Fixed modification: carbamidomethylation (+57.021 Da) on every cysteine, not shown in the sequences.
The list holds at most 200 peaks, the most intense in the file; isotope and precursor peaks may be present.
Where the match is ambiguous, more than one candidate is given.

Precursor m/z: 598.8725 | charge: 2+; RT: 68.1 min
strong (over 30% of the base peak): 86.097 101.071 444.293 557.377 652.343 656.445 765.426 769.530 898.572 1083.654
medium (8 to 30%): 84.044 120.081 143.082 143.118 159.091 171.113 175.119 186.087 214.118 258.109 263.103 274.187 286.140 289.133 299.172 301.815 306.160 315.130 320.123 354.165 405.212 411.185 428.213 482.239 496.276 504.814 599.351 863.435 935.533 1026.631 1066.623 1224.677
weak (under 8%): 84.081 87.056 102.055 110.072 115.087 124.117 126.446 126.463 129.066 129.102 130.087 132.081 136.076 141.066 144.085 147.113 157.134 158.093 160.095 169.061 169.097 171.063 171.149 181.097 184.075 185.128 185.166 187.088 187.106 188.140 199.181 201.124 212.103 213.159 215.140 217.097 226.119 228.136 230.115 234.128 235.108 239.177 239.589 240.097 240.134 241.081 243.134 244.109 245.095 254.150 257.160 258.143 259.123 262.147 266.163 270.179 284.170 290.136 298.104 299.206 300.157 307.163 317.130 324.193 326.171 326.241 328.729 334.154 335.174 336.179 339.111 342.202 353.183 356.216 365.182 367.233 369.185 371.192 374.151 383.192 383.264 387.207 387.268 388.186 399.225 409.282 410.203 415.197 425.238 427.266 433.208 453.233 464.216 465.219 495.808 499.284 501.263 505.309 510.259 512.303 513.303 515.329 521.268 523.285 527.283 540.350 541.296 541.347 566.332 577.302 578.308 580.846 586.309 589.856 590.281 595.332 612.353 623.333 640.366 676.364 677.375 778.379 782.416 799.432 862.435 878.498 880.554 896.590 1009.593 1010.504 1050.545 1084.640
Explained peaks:
m/z 175.12: y1 +R
m/z 274.19: y2 +V
m/z 387.27: y3 +L
m/z 444.29: y4 +G
m/z 557.38: y5 +L
m/z 656.45: y6 +V
m/z 328.73: y6(2+)
m/z 769.53: y7 +L
m/z 898.57: y8 +E
m/z 1026.63: y9 +Q
m/z 1083.65: y10 +G
m/z 171.11: b2 +IG
m/z 299.17: b3 +Q
m/z 428.21: b4 +E
m/z 541.30: b5 +L
m/z 640.37: b6 +V
m/z 158.09: y1-NH3
m/z 257.16: y2-NH3
m/z 427.27: y4-NH3
m/z 540.35: y5-NH3
m/z 880.55: y8-H2O
m/z 504.81: y9-H2O(2+)
m/z 505.31: y9-NH3(2+)
m/z 1066.62: y10-NH3
m/z 410.20: b4-H2O
m/z 411.19: b4-NH3
m/z 523.29: b5-H2O
m/z 623.33: b6-NH3
m/z 143.12: a2
m/z 513.30: a5
m/z 185.17: internal LV-CO
m/z 186.09: internal GQ
m/z 213.16: internal LV
m/z 215.14: internal EL-CO
m/z 230.12: internal QE-CO
m/z 240.10: internal QE-H2O
m/z 243.13: internal EL
m/z 258.11: internal QE
m/z 270.18: internal VLG
m/z 315.13: internal GQE
m/z 324.19: internal ELV-H2O
m/z 326.24: internal LVL
m/z 342.20: internal ELV
m/z 353.18: internal QEL-H2O
m/z 371.19: internal QEL
m/z 383.26: internal LVLG
m/z 84.04: imm E-H2O
m/z 86.10: imm L/I
m/z 101.07: imm Q
m/z 102.06: imm E
Proposed peptides: {"IGQELVLGLVR": "99%"}
Modifications: none
Elemental formula: C54H97N15O15
Theoretical neutral mass: 1195.7289 Da
Bonds covered: 10 of 10
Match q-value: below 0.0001
Species: Sordaria macrospora
Measured neutral mass: 1195.730 Da
Stretches of unproven order: none
Likely interfering peptide: FDGILGLGYSR, 2+, precursor 599.32. Ions: b2 263.10, b3 320.12, b4 433.21, y4 482.24, y6 652.34, y7 765.43, y9 935.53

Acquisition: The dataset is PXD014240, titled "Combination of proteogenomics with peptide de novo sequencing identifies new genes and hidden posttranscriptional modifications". The sample was taken from Sordaria macrospora. Recorded for this sample: strain: R19027 (wild type); genotype: wild type; genome: PRJNA391581; material: mycelium; time: 7 days; medium: BMM liquid medium; method: trypsin digestion, pH 8. Enzyme used for proteolysis: trypsin.